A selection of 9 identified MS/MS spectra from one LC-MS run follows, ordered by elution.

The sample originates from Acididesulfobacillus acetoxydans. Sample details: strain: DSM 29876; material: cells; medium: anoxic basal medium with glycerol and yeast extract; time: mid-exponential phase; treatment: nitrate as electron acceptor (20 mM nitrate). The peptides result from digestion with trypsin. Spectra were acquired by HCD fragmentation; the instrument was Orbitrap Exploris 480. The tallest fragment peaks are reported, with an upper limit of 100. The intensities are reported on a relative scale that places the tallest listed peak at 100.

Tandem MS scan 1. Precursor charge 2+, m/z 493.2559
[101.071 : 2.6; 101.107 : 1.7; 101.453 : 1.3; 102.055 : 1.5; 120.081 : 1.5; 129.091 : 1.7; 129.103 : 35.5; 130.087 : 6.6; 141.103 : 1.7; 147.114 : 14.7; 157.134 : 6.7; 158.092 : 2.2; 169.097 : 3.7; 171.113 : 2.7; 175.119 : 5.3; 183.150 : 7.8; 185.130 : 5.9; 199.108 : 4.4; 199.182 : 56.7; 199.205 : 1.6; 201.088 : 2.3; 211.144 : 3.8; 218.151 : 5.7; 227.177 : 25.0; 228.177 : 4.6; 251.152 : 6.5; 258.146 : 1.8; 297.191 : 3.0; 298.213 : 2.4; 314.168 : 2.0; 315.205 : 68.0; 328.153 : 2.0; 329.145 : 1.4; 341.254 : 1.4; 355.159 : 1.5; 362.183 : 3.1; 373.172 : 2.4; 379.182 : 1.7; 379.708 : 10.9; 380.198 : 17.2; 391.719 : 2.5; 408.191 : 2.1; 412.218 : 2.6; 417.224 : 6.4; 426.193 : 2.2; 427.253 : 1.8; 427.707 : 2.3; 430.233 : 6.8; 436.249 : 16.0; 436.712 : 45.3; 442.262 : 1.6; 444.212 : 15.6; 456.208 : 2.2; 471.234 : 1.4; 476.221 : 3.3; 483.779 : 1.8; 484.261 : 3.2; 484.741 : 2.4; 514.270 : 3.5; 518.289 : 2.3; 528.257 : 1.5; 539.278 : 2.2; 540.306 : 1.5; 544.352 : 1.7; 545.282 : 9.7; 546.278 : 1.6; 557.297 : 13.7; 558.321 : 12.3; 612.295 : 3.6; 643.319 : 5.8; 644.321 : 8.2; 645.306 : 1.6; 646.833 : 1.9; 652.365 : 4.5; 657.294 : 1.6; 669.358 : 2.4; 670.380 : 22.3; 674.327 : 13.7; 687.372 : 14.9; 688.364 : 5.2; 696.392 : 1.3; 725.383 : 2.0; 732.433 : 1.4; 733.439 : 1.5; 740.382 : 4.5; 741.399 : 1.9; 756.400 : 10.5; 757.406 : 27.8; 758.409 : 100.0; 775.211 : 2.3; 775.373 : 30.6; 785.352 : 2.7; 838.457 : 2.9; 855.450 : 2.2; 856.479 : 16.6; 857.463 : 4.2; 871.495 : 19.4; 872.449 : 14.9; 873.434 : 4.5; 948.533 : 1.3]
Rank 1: LPTEQGGQR, probable
Monoisotopic mass: 984.4989 Da
Share of listed intensity explained: 16%
Protein match: Stage V sporulation protein AD (DEACI_2550, A0A8S0WGQ8)
Organism: Acididesulfobacillus acetoxydans
Neutral mass: 984.497 Da
Labelled peaks: {"175.119": "y1", "417.224": "y4", "545.282": "y5", "674.327": "y6", "775.373": "y7", "436.712": "y8^2", "211.144": "b2", "158.092": "y1-NH3", "528.257": "y5-NH3", "657.294": "y6-NH3", "379.182": "y7-H2O^2", "427.707": "y8-H2O^2", "183.150": "a2", "484.741": "prec-NH3^2", "101.071": "Imm-Q", "102.055": "Imm-E"}
Looks chimeric with: ILAEKDPAK (2+, m/z 492.79): y1 147.114, y2 218.151, b2 227.177, b3 298.213, y3 315.205, y4 430.233, b6 670.380, y6 687.372, y7 758.409, y8 871.495

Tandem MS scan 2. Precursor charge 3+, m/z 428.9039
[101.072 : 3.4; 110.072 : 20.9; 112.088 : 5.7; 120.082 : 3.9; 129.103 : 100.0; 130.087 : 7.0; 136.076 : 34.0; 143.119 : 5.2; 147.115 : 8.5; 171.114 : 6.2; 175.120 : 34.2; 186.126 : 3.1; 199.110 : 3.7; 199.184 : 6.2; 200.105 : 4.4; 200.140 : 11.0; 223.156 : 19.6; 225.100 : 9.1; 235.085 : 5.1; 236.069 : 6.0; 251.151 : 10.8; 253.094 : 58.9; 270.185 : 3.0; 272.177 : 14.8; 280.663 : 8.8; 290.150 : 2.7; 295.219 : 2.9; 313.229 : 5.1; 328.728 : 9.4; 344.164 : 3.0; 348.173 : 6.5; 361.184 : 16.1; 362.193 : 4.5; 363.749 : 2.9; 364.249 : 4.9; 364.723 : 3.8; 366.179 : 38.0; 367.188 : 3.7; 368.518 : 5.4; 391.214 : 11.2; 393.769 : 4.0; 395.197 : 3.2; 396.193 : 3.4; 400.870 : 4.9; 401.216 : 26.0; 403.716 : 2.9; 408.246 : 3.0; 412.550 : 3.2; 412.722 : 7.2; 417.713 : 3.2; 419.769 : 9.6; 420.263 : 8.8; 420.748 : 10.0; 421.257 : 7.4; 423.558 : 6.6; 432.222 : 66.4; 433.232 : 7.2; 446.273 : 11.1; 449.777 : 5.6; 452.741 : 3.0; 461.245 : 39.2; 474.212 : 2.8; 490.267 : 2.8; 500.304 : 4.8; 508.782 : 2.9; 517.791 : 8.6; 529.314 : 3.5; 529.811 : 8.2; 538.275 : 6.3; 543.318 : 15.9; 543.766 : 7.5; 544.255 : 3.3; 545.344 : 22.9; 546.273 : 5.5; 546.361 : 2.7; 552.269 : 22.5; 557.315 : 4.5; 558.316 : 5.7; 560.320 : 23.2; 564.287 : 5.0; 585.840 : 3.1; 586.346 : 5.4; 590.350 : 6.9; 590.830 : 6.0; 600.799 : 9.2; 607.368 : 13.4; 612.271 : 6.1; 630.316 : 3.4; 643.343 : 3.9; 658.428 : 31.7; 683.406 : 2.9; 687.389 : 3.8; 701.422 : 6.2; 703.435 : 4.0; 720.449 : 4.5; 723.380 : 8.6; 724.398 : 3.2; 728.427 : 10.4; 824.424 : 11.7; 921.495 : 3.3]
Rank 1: NGNTGIGKPEGLK, probable
Monoisotopic mass: 1283.6834 Da
Share of listed intensity explained: 17%
Protein match: Endoribonuclease YoeB (DEACI_1623, A0A8S0X4P7)
Organism: Acididesulfobacillus acetoxydans
Neutral mass: 1283.690 Da
Labelled peaks: {"147.115": "y1", "446.273": "y4", "543.318": "y5", "728.427": "y7", "364.723": "y7^2", "421.257": "y8^2", "449.777": "y9^2", "500.304": "y10^2", "557.315": "y11^2", "585.840": "y12^2", "129.103": "y1-H2O", "130.087": "y1-NH3"}
Looks chimeric with: DHIPTYKAADR (3+, m/z 429.56): y1 175.120, b2 253.094, y2 290.150, y3 361.184, b3 366.179, y4 432.222, y5 560.320, y6 723.380

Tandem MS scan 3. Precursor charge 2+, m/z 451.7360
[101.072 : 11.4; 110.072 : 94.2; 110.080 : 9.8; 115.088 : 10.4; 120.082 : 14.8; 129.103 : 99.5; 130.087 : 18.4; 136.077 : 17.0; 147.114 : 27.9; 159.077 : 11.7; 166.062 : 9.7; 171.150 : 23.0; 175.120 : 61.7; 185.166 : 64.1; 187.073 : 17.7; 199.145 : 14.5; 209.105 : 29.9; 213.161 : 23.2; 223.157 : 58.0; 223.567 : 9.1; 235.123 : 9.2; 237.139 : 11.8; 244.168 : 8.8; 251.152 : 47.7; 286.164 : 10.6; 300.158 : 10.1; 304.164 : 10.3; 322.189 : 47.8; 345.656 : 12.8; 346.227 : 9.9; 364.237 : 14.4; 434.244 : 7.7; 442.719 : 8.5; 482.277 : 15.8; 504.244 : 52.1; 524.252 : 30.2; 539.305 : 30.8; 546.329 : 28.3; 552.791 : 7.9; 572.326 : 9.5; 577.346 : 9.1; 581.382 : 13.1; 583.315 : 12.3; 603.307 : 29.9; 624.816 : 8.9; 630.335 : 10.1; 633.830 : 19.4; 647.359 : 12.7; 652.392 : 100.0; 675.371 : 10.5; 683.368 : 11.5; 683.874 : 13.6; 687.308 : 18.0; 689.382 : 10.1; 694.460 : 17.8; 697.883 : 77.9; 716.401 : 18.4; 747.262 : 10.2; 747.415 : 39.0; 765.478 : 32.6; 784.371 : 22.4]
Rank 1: GELVAEER, probable
Monoisotopic mass: 901.4505 Da
Share of listed intensity explained: 12%
Protein match: Beta-lactamase domain-containing protein (DEACI_1881, A0A8S0W320)
Organism: Acididesulfobacillus acetoxydans
Neutral mass: 901.457 Da
Labelled peaks: {"175.120": "y1", "304.164": "y2", "504.244": "y4", "716.401": "y6", "187.073": "b2", "300.158": "b3", "159.077": "a2"}

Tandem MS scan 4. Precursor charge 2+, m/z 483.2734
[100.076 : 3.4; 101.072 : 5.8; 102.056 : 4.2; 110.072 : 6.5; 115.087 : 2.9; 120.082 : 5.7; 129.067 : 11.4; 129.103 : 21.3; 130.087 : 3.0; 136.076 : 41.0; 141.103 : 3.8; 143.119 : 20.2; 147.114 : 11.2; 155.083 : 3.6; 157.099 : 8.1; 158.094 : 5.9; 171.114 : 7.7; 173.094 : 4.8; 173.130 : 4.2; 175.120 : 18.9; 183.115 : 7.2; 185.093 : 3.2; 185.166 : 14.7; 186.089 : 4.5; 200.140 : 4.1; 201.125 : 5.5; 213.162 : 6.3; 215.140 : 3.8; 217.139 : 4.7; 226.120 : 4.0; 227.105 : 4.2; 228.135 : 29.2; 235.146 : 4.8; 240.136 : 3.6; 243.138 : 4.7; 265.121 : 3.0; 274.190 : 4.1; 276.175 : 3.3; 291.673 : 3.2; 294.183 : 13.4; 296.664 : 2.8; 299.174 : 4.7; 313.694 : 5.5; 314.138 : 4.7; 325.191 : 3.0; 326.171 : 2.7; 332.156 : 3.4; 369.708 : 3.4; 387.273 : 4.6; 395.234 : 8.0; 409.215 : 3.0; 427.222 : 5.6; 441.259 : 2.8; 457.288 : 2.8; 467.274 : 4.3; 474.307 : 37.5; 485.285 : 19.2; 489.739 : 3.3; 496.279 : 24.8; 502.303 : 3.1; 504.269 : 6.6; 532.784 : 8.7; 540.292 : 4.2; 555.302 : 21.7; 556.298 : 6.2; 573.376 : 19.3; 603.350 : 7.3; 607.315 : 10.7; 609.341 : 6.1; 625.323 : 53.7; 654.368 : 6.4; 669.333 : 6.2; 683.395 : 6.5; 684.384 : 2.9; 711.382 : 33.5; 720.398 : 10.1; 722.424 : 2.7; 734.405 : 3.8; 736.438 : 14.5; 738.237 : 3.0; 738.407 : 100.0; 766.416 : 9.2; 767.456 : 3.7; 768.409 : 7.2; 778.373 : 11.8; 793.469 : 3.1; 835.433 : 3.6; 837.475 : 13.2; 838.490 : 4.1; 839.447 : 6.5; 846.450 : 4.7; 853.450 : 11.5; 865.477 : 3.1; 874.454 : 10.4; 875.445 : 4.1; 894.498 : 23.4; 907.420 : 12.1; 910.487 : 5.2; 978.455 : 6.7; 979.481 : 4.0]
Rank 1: AGVLETTFK, confident
Monoisotopic mass: 964.5229 Da
Share of listed intensity explained: 38%
Protein match: Ketol-acid reductoisomerase (NADP(+)) (ilvC, A0A8S0XBV1)
Organism: Acididesulfobacillus acetoxydans
Neutral mass: 964.532 Da
Labelled peaks: {"147.114": "y1", "294.183": "y2", "395.234": "y3", "496.279": "y4", "625.323": "y5", "738.407": "y6", "369.708": "y6^2", "837.475": "y7", "894.498": "y8", "129.067": "b2", "228.135": "b3", "129.103": "y1-H2O", "130.087": "y1-NH3", "276.175": "y2-H2O", "607.315": "y5-H2O", "720.398": "y6-H2O", "101.072": "a2", "200.140": "a3", "102.056": "Imm-E", "120.082": "Imm-F"}
Looks chimeric with: GRLASPEYVSIVR (3+, m/z 482.94): y1 175.120, y2 274.190, y3 387.273, y4 474.307, b5 485.285, y5 573.376, b7 711.382, y6 736.438, y7 865.477

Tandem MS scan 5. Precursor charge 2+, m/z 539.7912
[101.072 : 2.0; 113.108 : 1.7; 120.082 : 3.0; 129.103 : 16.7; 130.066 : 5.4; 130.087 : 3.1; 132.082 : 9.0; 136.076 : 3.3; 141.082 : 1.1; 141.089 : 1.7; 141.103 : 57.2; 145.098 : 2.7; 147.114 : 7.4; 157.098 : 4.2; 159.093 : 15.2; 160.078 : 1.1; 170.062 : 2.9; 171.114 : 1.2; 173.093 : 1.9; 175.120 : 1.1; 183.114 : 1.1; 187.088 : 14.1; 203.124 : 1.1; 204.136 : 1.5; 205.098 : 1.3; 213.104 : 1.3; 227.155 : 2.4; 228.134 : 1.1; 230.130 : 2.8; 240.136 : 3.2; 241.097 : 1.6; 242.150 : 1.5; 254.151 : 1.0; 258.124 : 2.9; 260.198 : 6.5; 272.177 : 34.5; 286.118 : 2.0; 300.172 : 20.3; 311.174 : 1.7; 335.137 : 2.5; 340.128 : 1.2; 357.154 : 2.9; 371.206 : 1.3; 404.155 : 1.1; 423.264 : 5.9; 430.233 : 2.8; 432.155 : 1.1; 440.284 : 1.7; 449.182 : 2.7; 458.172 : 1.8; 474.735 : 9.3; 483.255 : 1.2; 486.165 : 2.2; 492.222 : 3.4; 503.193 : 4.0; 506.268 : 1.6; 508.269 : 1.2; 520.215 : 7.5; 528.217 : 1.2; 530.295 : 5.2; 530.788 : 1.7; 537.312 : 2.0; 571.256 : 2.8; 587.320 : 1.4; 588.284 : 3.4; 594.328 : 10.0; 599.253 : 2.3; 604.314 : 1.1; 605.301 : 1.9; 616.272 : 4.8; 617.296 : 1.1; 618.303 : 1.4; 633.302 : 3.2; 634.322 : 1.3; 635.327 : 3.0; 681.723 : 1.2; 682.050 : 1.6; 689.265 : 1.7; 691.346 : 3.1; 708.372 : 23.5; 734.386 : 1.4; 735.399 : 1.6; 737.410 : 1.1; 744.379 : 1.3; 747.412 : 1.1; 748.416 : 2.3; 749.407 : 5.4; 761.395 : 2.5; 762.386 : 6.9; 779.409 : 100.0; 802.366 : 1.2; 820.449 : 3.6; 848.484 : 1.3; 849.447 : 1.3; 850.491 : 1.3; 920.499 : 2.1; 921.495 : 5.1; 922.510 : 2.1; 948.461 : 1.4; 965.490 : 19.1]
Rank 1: LWANGNYLK, confident
Monoisotopic mass: 1077.5607 Da
Share of listed intensity explained: 57%
Protein match: 8-amino-7-oxononanoate synthase (DEACI_1361, A0A8S0W2I6)
Organism: Acididesulfobacillus acetoxydans
Neutral mass: 1077.568 Da
Labelled peaks: {"147.114": "y1", "260.198": "y2", "423.264": "y3", "537.312": "y4", "594.328": "y5", "708.372": "y6", "779.409": "y7", "965.490": "y8", "300.172": "b2", "371.206": "b3", "129.103": "y1-H2O", "130.087": "y1-NH3", "691.346": "y6-NH3", "762.386": "y7-NH3", "948.461": "y8-NH3", "474.735": "y8-NH3^2", "272.177": "a2", "530.788": "prec-H2O^2", "230.130": "WA-CO internal", "258.124": "WA internal", "286.118": "NGN internal", "335.137": "GNY internal", "357.154": "ANGN internal", "449.182": "NGNY internal", "136.076": "Imm-Y", "159.093": "Imm-W"}

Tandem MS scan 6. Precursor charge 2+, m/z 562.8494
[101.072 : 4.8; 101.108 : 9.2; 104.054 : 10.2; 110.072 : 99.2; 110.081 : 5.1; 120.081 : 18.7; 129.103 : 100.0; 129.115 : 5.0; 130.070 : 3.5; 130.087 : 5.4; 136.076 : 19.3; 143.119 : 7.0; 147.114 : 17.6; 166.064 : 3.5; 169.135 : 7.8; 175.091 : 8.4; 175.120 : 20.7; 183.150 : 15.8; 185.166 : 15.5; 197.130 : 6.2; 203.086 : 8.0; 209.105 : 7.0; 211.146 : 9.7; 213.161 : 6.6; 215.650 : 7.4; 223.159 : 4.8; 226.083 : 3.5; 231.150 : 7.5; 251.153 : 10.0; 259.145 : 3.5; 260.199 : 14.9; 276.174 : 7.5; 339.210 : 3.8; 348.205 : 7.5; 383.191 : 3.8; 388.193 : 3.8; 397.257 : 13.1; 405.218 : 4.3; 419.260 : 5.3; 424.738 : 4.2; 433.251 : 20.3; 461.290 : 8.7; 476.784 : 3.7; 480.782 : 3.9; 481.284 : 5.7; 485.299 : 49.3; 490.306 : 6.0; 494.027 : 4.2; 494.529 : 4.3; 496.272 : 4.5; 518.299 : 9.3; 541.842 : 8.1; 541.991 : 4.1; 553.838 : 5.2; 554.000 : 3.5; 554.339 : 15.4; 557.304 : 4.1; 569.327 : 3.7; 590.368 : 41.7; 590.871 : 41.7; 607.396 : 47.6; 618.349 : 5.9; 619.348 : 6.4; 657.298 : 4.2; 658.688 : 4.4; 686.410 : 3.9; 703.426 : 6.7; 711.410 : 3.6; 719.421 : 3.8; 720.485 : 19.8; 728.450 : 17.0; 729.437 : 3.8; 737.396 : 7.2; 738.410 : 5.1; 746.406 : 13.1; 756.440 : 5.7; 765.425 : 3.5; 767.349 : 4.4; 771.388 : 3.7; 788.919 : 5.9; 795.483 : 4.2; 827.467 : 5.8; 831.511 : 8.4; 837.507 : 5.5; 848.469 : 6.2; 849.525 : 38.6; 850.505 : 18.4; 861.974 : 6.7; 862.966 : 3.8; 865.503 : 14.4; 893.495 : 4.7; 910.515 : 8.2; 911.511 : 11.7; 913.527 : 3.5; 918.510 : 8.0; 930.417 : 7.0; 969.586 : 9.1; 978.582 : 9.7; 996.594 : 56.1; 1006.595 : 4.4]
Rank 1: KFELPLHLK, confident
Monoisotopic mass: 1123.6754 Da
Share of listed intensity explained: 59%
Protein match: Methylated-DNA--protein-cysteine methyltransferase (DEACI_1070, A0A8S0XVN8)
Organism: Acididesulfobacillus acetoxydans
Neutral mass: 1123.684 Da
Labelled peaks: {"147.114": "y1", "260.199": "y2", "397.257": "y3", "607.396": "y5", "720.485": "y6", "849.525": "y7", "996.594": "y8", "276.174": "b2", "405.218": "b3", "518.299": "b4", "728.450": "b6", "865.503": "b7", "433.251": "b7^2", "978.582": "b8", "129.103": "y1-H2O", "130.087": "y1-NH3", "590.368": "y5-NH3", "831.511": "y7-H2O", "259.145": "b2-NH3", "388.193": "b3-NH3", "711.410": "b6-NH3", "848.469": "b7-NH3", "424.738": "b7-NH3^2", "480.782": "b8-H2O^2", "481.284": "b8-NH3^2", "101.108": "a1", "490.306": "a4", "837.507": "a7", "553.838": "prec-H2O^2", "554.339": "prec-NH3^2", "183.150": "LP-CO internal", "211.146": "LP internal", "223.159": "LH-CO internal", "251.153": "LH internal", "348.205": "PLH internal", "461.290": "LPLH internal", "110.072": "Imm-H", "120.081": "Imm-F"}

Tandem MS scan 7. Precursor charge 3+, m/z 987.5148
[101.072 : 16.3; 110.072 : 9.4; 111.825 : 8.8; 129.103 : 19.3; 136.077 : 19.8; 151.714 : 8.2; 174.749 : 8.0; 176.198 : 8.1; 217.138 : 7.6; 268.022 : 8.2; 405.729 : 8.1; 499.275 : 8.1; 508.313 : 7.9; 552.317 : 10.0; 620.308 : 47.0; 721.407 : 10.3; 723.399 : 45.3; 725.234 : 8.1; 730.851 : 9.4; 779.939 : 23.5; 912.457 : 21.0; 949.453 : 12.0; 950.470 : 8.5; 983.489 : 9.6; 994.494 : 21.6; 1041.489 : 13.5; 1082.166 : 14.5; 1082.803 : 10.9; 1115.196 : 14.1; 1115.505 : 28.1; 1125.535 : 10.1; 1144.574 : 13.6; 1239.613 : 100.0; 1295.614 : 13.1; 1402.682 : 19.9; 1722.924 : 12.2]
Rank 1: EKLVNHPLTAQVDLYPTEEQYGFLR, probable
Monoisotopic mass: 2959.5080 Da
Share of listed intensity explained: 59%
Protein match: Isoleucine--tRNA ligase (ileS, A0A8S0W560)
Organism: Acididesulfobacillus acetoxydans
Neutral mass: 2959.523 Da
Labelled peaks: {"912.457": "y7", "1041.489": "y8", "1239.613": "y10", "620.308": "y10^2", "1402.682": "y11", "721.407": "b6", "552.317": "b10^2", "723.399": "b13^2", "779.939": "b14^2", "1125.535": "y9-NH3", "1144.574": "b20-H2O^2", "101.072": "Imm-Q", "110.072": "Imm-H", "136.077": "Imm-Y"}

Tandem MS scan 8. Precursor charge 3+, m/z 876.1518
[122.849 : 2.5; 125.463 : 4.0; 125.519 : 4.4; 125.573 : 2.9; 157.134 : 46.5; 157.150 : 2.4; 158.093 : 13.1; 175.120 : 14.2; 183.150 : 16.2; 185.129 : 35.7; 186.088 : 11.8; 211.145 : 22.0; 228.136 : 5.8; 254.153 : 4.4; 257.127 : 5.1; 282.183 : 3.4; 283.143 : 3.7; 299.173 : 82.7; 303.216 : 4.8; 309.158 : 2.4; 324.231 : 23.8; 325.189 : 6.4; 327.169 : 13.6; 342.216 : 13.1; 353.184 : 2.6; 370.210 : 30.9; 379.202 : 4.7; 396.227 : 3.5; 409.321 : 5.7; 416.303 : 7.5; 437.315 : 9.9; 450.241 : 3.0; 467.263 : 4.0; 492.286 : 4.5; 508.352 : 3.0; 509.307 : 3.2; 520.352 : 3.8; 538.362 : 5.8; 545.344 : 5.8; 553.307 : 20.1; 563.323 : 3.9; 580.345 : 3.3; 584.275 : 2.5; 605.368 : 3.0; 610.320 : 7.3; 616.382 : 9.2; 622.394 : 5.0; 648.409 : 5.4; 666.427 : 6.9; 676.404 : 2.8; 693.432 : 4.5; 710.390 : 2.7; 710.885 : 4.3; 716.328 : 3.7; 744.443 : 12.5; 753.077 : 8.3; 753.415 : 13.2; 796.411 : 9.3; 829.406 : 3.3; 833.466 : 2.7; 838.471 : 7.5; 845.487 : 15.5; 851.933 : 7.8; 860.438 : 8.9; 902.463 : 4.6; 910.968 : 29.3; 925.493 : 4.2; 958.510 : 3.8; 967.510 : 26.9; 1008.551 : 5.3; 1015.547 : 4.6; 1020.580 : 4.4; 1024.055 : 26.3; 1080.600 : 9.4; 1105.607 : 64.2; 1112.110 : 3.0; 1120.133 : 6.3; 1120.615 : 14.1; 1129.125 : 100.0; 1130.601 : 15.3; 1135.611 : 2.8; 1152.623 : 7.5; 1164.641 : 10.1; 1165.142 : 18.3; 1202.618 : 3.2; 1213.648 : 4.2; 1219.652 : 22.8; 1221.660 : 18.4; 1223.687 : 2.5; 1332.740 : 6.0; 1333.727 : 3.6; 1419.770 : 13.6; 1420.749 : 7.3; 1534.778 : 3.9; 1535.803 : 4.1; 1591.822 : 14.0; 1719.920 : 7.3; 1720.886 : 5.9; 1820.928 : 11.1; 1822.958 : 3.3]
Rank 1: ALNAPILLTQGDSLNPYTQAELKR, confident
Monoisotopic mass: 2625.4126 Da
Share of listed intensity explained: 82%
Protein match: Cell wall binding repeat 2 (DEACI_2069, A0A8S0WA60)
Organism: Acididesulfobacillus acetoxydans
Neutral mass: 2625.434 Da
Labelled peaks: {"175.120": "y1", "303.216": "y2", "416.303": "y3", "545.344": "y4", "616.382": "y5", "744.443": "y6", "845.487": "y7", "1008.551": "y8", "1105.607": "y9", "553.307": "y9^2", "1219.652": "y10", "610.320": "y10^2", "1332.740": "y11", "1419.770": "y12", "710.390": "y12^2", "1534.778": "y13", "1591.822": "y14", "796.411": "y14^2", "860.438": "y15^2", "1820.928": "y16", "910.968": "y16^2", "967.510": "y17^2", "1024.055": "y18^2", "1080.600": "y19^2", "1129.125": "y20^2", "1164.641": "y21^2", "1221.660": "y22^2", "185.129": "b2", "299.173": "b3", "370.210": "b4", "467.263": "b5", "580.345": "b6", "693.432": "b7", "158.093": "y1-NH3", "1202.618": "y10-NH3", "851.933": "y15-NH3^2", "902.463": "y16-NH3^2", "958.510": "y17-H2O^2", "1015.547": "y18-NH3^2", "1120.615": "y20-NH3^2", "353.184": "b4-NH3", "450.241": "b5-NH3", "563.323": "b6-NH3", "676.404": "b7-NH3", "157.134": "a2", "342.216": "a4", "183.150": "PI-CO internal", "186.088": "NA internal", "211.145": "PI internal", "228.136": "LN internal", "282.183": "API internal", "283.143": "NAP internal", "324.231": "PIL internal", "325.189": "LNP internal", "396.227": "LNAP internal", "437.315": "PILL internal", "538.362": "PILLT internal", "666.427": "PILLTQ internal", "710.885": "y12^2+i", "1165.142": "y21^2+i"}

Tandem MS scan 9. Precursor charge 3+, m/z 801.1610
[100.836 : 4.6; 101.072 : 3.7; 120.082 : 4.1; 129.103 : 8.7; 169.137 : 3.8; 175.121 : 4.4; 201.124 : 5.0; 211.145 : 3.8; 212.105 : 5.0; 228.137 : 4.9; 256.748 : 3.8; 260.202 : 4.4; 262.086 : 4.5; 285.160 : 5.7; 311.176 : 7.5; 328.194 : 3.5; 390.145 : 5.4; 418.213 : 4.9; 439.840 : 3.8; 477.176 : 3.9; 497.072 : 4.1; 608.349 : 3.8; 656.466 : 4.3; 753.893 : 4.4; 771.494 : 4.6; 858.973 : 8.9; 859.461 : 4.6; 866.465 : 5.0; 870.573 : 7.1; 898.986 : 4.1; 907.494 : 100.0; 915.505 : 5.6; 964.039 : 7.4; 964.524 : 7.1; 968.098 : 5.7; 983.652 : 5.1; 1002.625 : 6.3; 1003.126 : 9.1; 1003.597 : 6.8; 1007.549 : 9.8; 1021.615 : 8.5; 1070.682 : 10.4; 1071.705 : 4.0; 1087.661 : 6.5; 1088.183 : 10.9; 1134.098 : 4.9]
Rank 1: LNGLAVRVPTPNVSLVDLVAILK, probable
Monoisotopic mass: 2400.4468 Da
Share of listed intensity explained: 27%
Protein match: Glyceraldehyde-3-phosphate dehydrogenase (DEACI_2591, A0A8S0X5T8)
Organism: Acididesulfobacillus acetoxydans
Neutral mass: 2400.461 Da
Labelled peaks: {"260.202": "y2", "656.466": "y6", "771.494": "y7", "870.573": "y8", "983.652": "y9", "1070.682": "y10", "1002.625": "y19^2", "1087.661": "y21^2", "228.137": "b2", "285.160": "b3", "1021.615": "b10", "129.103": "y1-H2O", "1003.597": "b10-H2O", "608.349": "b12-NH3^2", "1003.126": "y19^2+i"}